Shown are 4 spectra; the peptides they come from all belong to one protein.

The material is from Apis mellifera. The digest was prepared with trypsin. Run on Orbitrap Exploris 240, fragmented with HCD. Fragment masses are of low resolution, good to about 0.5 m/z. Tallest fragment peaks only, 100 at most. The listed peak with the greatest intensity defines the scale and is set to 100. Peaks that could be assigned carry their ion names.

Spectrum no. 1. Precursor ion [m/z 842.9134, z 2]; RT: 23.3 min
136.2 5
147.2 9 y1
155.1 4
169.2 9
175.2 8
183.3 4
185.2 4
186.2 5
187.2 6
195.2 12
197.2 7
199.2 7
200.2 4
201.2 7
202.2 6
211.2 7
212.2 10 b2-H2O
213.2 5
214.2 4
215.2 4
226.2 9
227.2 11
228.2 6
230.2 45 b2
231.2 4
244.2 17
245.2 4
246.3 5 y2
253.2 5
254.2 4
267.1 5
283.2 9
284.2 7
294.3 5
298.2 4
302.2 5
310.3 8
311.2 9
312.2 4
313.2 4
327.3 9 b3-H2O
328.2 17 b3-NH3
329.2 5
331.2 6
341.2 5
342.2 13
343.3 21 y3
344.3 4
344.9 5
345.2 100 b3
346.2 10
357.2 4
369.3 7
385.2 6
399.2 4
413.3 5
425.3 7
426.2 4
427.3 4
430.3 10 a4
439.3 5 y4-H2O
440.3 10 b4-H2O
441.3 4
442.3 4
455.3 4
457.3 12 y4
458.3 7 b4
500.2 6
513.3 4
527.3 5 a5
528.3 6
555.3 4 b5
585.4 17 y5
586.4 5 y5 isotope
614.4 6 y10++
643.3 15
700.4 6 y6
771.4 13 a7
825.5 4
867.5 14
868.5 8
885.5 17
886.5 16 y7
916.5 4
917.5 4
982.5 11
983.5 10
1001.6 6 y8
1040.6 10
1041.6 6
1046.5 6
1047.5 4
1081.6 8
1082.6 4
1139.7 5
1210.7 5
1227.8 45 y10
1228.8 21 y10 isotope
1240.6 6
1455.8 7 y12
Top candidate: TQDLPEDWDKNPVK, 0.99

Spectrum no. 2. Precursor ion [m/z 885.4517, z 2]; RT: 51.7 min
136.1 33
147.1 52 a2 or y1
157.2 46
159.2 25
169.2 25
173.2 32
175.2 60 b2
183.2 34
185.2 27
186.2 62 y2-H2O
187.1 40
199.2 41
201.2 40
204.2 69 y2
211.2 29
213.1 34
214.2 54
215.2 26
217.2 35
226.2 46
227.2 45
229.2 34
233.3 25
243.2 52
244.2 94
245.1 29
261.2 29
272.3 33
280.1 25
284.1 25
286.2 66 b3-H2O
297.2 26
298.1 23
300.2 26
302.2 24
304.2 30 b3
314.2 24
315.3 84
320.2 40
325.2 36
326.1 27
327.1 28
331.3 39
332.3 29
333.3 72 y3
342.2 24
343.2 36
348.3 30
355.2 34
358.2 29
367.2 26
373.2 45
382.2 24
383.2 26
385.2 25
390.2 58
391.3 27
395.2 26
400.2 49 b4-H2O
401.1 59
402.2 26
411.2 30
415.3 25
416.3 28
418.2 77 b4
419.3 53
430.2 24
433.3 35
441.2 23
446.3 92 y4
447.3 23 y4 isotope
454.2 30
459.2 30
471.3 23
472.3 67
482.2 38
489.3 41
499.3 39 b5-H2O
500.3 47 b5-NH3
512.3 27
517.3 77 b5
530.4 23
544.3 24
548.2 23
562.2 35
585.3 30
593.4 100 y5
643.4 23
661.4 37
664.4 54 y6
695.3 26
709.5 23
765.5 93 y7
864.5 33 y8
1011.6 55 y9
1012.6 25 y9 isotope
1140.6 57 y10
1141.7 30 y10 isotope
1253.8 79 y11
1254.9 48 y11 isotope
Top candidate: SSENVLEFVTAFIEGK, 0.99

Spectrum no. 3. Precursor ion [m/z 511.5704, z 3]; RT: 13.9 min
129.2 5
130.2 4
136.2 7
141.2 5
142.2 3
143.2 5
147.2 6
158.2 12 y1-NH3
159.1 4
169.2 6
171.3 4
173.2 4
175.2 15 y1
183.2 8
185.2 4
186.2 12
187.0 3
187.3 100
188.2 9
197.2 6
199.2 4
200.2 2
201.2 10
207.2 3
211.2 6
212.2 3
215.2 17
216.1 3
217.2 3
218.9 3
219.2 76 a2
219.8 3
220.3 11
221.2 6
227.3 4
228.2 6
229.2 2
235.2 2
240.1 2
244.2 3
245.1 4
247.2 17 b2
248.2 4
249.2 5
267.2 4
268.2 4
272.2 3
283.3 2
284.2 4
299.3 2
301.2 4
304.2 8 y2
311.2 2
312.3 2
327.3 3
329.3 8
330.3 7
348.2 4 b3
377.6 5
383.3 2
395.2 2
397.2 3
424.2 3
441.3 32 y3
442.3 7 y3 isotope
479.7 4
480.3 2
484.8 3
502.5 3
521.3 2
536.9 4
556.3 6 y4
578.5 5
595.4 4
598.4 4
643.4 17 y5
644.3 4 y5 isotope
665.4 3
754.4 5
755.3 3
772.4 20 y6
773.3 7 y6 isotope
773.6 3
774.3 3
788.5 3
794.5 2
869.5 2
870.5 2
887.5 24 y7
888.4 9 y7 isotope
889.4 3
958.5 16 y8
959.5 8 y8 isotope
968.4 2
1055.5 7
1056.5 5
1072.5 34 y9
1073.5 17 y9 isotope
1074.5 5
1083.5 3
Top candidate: FVTINADESDHER, 0.99

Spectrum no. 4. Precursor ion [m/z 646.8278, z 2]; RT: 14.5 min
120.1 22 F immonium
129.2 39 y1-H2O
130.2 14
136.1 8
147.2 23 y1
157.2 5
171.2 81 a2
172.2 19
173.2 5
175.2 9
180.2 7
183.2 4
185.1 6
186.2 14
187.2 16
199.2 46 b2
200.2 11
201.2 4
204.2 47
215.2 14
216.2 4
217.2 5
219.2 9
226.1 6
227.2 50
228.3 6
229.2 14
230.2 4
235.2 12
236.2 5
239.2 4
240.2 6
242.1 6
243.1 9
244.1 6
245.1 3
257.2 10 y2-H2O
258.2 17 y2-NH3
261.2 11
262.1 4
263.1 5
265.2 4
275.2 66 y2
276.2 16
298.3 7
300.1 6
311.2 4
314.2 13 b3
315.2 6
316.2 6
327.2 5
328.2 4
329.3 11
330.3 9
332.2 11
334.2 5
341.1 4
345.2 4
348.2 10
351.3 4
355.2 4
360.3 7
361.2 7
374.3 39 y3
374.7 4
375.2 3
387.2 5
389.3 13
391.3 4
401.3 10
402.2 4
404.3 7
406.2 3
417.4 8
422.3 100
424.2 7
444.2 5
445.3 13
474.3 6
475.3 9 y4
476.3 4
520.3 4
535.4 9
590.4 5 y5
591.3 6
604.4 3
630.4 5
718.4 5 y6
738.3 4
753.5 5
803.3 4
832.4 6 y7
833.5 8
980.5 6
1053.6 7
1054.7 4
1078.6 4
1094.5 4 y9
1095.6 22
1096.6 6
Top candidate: VVDFNQDTVQK, 0.99

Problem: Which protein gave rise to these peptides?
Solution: Protein disulfide-isomerase (LOC551435, A0A7M7SQD3).

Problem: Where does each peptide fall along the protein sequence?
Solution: VVDFNQDTVQK (235-245), FVTINADESDHER (286-298), SSENVLEFVTAFIEGK (333-348), TQDLPEDWDKNPVK (355-368).

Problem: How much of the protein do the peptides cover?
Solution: Coverage by residue: 54 of 495 (11%).